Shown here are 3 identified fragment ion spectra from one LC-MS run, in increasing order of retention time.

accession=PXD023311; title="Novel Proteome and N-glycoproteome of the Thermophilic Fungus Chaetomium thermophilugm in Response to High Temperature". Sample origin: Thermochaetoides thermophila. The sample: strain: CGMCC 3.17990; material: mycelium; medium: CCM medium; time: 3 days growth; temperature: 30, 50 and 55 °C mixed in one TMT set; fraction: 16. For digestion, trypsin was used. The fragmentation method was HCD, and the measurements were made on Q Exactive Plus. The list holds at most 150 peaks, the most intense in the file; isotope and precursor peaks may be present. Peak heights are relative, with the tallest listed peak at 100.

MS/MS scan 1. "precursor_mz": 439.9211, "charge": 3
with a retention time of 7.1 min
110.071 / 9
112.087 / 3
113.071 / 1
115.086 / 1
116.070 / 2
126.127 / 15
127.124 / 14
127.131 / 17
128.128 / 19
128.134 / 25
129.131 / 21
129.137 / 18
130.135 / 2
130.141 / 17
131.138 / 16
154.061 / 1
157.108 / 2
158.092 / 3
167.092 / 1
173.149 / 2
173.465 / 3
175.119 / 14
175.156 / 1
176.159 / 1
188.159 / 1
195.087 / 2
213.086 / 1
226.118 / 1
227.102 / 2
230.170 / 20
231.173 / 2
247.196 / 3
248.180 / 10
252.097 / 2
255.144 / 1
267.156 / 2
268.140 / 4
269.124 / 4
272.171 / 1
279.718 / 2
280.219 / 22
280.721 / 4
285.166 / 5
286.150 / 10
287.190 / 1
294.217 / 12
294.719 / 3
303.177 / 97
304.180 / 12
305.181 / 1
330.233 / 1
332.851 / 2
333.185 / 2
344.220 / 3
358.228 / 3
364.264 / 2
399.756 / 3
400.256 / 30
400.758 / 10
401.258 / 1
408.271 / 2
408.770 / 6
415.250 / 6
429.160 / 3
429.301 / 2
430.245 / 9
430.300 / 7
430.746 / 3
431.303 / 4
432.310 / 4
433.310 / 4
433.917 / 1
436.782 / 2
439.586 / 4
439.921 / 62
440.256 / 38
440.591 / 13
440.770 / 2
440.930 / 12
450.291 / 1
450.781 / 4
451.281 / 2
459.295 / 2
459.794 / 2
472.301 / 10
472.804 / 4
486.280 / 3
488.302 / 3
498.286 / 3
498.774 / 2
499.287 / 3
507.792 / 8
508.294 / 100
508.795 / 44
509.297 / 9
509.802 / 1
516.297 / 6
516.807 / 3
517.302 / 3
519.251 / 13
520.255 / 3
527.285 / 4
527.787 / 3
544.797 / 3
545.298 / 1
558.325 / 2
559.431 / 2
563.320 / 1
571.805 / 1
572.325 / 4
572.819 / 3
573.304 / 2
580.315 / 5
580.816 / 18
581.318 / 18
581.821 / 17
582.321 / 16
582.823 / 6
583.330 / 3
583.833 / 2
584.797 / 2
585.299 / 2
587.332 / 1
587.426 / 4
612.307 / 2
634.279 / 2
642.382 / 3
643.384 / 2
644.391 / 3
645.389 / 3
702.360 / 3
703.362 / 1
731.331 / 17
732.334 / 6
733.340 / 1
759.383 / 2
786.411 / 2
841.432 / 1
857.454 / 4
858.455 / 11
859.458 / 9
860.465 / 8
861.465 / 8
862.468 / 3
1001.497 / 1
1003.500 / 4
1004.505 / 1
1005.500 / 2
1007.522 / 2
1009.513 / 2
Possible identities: {"[TMT6plex]-K[TMT6plex]PDTDQR": "99%"}
Mods: a TMT 6/10/11-plex tag on the N-terminus and a TMT 6/10/11-plex tag on K1; Order not fixed by the main ion series: none
Marked peaks: 175.119 -> y(1), 303.177 -> y(2), 519.251 -> y(4), 634.279 -> y(5), 731.331 -> y(6), 587.426 -> b(1), 294.217 -> b(1)^2, 400.256 -> b(3)^2, 450.781 -> b(4)^2, 508.294 -> b(5)^2, 572.325 -> b(6)^2, 157.108 -> y(1)-18, 158.092 -> y(1)-17, 285.166 -> y(2)-18, 286.150 -> y(2)-17, 499.287 -> b(5)-18^2, 563.320 -> b(6)-18^2, 559.431 -> a(1), 433.917 -> precursor-18^3, 439.921 -> precursor^3, 213.086 -> int PD, 429.160 -> int PDTD, 112.087 -> immonium R-17, 230.170 -> whole tag, 126.127 -> reporter ion, 127.124 -> reporter ion, 127.131 -> reporter ion, 128.128 -> reporter ion, 128.134 -> reporter ion, 129.131 -> reporter ion, 129.137 -> reporter ion, 130.135 -> reporter ion, 130.141 -> reporter ion, 131.138 -> reporter ion, 231.173 -> whole tag iso1, 294.719 -> b(1)^2 iso1, 304.180 -> y(2) iso1, 305.181 -> y(2) iso2, 400.758 -> b(3)^2 iso1, 401.258 -> b(3)^2 iso2, 440.256 -> precursor^3 iso1, 440.591 -> precursor^3 iso2, 440.930 -> precursor^3 iso3, 451.281 -> b(4)^2 iso1, 508.795 -> b(5)^2 iso1, 509.297 -> b(5)^2 iso2, 509.802 -> b(5)^2 iso3, 520.255 -> y(4) iso1, 732.334 -> y(6) iso1, 733.340 -> y(6) iso2

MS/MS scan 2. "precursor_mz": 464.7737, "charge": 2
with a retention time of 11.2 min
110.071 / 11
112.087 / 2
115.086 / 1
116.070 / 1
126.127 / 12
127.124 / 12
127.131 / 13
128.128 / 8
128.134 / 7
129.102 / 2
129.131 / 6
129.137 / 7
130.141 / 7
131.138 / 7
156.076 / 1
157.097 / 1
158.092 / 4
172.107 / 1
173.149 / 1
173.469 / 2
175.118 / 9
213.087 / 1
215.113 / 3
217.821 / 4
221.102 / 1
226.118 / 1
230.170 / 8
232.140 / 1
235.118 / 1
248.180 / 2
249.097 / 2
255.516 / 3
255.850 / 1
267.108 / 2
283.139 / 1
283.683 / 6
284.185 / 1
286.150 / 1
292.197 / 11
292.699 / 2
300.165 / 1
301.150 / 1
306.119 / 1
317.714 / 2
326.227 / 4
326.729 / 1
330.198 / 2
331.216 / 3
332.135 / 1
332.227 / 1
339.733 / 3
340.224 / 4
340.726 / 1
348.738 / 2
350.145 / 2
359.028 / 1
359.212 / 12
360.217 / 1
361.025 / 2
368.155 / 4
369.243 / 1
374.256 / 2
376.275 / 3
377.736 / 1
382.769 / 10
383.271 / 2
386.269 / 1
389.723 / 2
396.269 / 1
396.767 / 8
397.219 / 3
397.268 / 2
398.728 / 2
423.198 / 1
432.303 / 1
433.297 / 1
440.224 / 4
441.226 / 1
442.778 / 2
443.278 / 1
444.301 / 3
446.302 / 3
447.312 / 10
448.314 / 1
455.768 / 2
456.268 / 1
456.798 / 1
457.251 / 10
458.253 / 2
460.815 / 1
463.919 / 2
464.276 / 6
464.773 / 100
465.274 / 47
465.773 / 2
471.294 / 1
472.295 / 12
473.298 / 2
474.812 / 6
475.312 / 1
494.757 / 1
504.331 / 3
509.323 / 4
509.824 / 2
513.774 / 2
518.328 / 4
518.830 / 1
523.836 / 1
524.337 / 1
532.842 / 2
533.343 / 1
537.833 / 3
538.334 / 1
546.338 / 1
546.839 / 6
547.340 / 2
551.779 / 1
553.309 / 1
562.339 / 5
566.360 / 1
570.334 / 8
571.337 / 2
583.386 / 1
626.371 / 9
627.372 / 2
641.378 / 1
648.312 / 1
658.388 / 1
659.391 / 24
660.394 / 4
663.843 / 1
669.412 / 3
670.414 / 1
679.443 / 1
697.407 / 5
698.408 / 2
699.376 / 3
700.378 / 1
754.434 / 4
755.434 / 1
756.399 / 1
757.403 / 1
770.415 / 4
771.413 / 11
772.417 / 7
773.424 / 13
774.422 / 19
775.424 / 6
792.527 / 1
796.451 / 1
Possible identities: {"[TMT6plex]-EIPGAGR": "95%"}
Mods: a TMT 6/10/11-plex tag on the N-terminus; Order not fixed by the main ion series: P3-G4
Marked peaks: 175.118 -> y(1), 232.140 -> y(2), 457.251 -> y(5), 570.334 -> y(6), 359.212 -> b(1), 472.295 -> b(2), 626.371 -> b(4), 697.407 -> b(5), 754.434 -> b(6), 158.092 -> y(1)-17, 215.113 -> y(2)-17, 286.150 -> y(3)-17, 440.224 -> y(5)-17, 553.309 -> y(6)-17, 331.216 -> a(1), 444.301 -> a(2), 669.412 -> a(5), 455.768 -> precursor-18^2, 464.773 -> precursor^2, 226.118 -> int PGA, 283.139 -> int PGAG, 112.087 -> immonium R-17, 230.170 -> whole tag, 126.127 -> reporter ion, 127.124 -> reporter ion, 127.131 -> reporter ion, 128.128 -> reporter ion, 128.134 -> reporter ion, 129.131 -> reporter ion, 129.137 -> reporter ion, 130.141 -> reporter ion, 131.138 -> reporter ion, 360.217 -> b(1) iso1, 441.226 -> y(5)-17 iso1, 456.268 -> precursor-18^2 iso1, 458.253 -> y(5) iso1, 465.274 -> precursor^2 iso1, 465.773 -> precursor^2 iso2, 473.298 -> b(2) iso1, 571.337 -> y(6) iso1, 627.372 -> b(4) iso1, 670.414 -> a(5) iso1, 698.408 -> b(5) iso1, 755.434 -> b(6) iso1

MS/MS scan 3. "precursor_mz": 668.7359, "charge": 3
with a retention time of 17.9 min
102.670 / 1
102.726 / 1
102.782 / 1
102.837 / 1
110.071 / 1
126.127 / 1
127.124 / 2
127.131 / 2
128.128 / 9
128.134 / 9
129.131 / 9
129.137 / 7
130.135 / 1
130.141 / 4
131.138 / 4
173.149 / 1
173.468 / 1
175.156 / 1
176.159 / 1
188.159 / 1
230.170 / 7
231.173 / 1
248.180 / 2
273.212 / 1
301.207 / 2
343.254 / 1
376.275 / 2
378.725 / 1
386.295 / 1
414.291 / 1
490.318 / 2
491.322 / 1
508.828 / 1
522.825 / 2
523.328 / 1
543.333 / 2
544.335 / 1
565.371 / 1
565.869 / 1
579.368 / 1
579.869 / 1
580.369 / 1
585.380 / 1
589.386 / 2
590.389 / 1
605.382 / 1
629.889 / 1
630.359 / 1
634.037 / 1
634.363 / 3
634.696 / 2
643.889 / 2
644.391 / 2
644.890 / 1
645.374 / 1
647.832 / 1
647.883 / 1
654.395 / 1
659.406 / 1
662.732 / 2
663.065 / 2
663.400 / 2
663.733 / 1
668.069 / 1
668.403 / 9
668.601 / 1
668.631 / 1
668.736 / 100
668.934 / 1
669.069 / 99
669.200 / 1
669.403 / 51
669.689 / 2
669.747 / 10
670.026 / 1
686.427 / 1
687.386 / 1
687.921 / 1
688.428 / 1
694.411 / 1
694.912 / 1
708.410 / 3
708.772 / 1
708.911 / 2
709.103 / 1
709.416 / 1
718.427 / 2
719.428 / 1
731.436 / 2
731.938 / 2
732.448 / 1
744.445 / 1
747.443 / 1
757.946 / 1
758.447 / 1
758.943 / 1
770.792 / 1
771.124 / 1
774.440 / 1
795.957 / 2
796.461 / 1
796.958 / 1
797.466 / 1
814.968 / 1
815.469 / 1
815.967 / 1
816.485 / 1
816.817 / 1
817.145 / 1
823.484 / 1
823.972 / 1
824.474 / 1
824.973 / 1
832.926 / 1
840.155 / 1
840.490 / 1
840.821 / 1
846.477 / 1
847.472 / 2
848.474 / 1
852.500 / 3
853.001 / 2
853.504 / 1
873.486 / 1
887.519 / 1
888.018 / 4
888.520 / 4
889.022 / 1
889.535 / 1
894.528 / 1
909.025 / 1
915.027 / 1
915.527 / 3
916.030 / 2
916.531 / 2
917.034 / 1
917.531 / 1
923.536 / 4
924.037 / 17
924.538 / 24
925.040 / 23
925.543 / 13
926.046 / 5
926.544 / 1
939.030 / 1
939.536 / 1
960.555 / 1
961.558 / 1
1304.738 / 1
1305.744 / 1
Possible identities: {"[TMT6plex]-ALESGK[TMT6plex]LEEVNK[TMT6plex]": "99%"}
Mods: a TMT 6/10/11-plex tag on the N-terminus, a TMT 6/10/11-plex tag on K6 and a TMT 6/10/11-plex tag on K12; Order not fixed by the main ion series: none
Marked peaks: 376.275 -> y(1), 490.318 -> y(2), 589.386 -> y(3), 718.427 -> y(4), 847.472 -> y(5), 960.555 -> y(6), 659.406 -> y(7)^2, 687.921 -> y(8)^2, 731.436 -> y(9)^2, 795.957 -> y(10)^2, 852.500 -> y(11)^2, 301.207 -> b(1), 414.291 -> b(2), 543.333 -> b(3), 630.359 -> b(4), 687.386 -> b(5), 522.825 -> b(6)^2, 579.368 -> b(7)^2, 643.889 -> b(8)^2, 708.410 -> b(9)^2, 757.946 -> b(10)^2, 814.968 -> b(11)^2, 273.212 -> a(1), 386.295 -> a(2), 662.732 -> precursor-18^3, 663.065 -> precursor-17^3, 668.736 -> precursor^3, 230.170 -> whole tag, 126.127 -> reporter ion, 127.124 -> reporter ion, 127.131 -> reporter ion, 128.128 -> reporter ion, 128.134 -> reporter ion, 129.131 -> reporter ion, 129.137 -> reporter ion, 130.135 -> reporter ion, 130.141 -> reporter ion, 131.138 -> reporter ion, 231.173 -> whole tag iso1, 491.322 -> y(2) iso1, 523.328 -> b(6)^2 iso1, 544.335 -> b(3) iso1, 579.869 -> b(7)^2 iso1, 580.369 -> b(7)^2 iso2, 590.389 -> y(3) iso1, 644.391 -> b(8)^2 iso1, 644.890 -> b(8)^2 iso2, 663.400 -> precursor-17^3 iso1, 663.733 -> precursor-17^3 iso2, 669.069 -> precursor^3 iso1, 669.403 -> precursor^3 iso2, 688.428 -> y(8)^2 iso1, 708.911 -> b(9)^2 iso1, 709.416 -> b(9)^2 iso2, 719.428 -> y(4) iso1, 731.938 -> y(9)^2 iso1, 758.447 -> b(10)^2 iso1, 758.943 -> b(10)^2 iso2, 796.461 -> y(10)^2 iso1, 796.958 -> y(10)^2 iso2, 797.466 -> y(10)^2 iso3, 815.469 -> b(11)^2 iso1, 815.967 -> b(11)^2 iso2, 848.474 -> y(5) iso1, 853.001 -> y(11)^2 iso1, 853.504 -> y(11)^2 iso2, 961.558 -> y(6) iso1